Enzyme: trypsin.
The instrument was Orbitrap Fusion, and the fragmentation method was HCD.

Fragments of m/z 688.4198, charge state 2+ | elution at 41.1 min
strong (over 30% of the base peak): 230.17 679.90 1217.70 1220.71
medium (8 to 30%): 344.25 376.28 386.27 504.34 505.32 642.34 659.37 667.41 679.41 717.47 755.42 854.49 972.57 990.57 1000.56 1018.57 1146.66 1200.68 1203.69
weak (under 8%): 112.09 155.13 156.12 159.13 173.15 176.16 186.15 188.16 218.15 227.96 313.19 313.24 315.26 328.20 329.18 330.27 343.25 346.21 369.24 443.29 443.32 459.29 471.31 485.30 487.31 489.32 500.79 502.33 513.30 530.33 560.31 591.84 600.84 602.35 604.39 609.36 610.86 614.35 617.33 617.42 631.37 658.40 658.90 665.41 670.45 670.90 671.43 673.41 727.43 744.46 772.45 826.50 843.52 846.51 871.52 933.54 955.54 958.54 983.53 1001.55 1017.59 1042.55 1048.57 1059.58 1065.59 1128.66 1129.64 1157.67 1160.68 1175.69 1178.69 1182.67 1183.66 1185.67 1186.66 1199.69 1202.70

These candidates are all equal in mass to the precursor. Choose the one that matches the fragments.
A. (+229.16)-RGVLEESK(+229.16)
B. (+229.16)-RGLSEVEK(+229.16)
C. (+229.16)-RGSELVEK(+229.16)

Candidate C, (+229.16)-RGSELVEK(+229.16). b and y ions that find a matching peak: 7 for A, 11 for B and 15 for C.

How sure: 0.99
Peak annotations: 112.09 = immonium R-NH3; 230.17 = tag ion; 376.28 = y1; 386.27 = b1; 443.29 = b2; 487.31 = y2-H2O; 500.79 = b7++; 502.33 = a3; 505.32 = y2; 513.30 = b3-NH3; 530.33 = b3; 604.39 = y3; 631.37 = a4; 642.34 = b4-NH3; 659.37 = b4; 679.41 = precursor-H2O++; 679.90 = precursor-NH3++; 717.47 = y4; 744.46 = a5; 755.42 = b5-NH3; 772.45 = b5; 843.52 = a6; 846.51 = y5; 854.49 = b6-NH3; 871.52 = b6; 933.54 = y6; 972.57 = a7; 983.53 = b7-NH3; 990.57 = y7; 1000.56 = b7